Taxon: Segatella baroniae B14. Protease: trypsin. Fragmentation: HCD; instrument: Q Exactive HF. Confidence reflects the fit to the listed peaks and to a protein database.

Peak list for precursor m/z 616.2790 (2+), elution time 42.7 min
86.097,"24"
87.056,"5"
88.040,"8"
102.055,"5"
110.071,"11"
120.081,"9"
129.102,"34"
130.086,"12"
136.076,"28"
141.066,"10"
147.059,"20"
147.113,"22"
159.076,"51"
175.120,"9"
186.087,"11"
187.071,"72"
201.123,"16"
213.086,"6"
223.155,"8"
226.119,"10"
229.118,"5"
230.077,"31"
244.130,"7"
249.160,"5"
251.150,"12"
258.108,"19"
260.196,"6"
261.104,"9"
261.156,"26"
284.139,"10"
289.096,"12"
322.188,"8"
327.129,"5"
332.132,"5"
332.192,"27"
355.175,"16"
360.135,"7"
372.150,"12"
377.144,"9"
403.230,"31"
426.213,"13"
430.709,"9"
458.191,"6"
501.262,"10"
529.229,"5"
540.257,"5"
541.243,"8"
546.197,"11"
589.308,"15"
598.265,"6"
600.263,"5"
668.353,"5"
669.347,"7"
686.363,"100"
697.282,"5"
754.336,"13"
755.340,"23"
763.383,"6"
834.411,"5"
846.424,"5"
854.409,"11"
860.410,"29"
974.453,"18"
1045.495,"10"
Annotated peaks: y1+ at 147.113, y2+ at 261.156, y3+ at 332.192, y4+ at 403.230, y5+ at 589.308, y6+ at 686.363, y7+ at 860.410, y7++ at 430.709, y8+ at 974.453, y9+ at 1045.495, b2+ at 187.071, b3+ at 258.108, b4+ at 372.150, b5+ at 546.197, y1-H2O+ at 129.102, y1-NH3+ at 130.086, y2-NH3+ at 244.130, a1+ at 88.040, a2+ at 159.076, int(AN) at 186.087, int(NC[+71.0371]-CO) at 261.104, int(PW) at 284.139, int(NC[+71.0371]) at 289.096, int(PWA) at 355.175, int(ANC[+71.0371]) at 360.135, int(PWAA) at 426.213, int(PWAAN) at 540.257, Imm-N at 87.056
Suggested sequence: DAANC[+71.0371]PWAANK (strong)
Mods: propionamide on C5
Precursor mass error: -1.4 ppm
Share of listed intensity explained: 62%
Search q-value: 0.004
Taxon: Segatella baroniae
Neutral mass: 1230.543 Da